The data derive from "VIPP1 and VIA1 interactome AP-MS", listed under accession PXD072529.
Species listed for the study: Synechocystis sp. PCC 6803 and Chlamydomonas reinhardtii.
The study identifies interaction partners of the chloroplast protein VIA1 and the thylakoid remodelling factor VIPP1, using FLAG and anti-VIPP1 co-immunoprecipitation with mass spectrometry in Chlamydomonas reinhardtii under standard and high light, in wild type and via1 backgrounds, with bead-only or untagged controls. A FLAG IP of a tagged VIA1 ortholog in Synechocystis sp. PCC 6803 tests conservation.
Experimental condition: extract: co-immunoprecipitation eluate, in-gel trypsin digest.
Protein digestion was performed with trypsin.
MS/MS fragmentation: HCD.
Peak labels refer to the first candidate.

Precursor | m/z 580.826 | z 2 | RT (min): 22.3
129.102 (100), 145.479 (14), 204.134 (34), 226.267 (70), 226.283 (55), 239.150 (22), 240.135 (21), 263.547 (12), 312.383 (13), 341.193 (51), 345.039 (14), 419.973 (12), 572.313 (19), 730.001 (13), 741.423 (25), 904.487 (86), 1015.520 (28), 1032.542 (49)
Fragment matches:
204.134  y2 +GK
341.193  y3 +H
741.423  y7
904.487  y8 +Y
1032.542  y9 +Q
129.102  y1-H2O
1015.520  y9-NH3
239.150  b2-H2O
240.135  b2-NH3
572.313  p-NH3++
Suggested sequence: KQYTSVIHGK (prob. 99%)
PTMs: none
Backbone bonds with an ion: 5 of 9
Protein's organism: Chlamydomonas reinhardtii
Measured neutral mass: 1159.637 Da
Residues the ladder does not order: T4-I7, G9-K10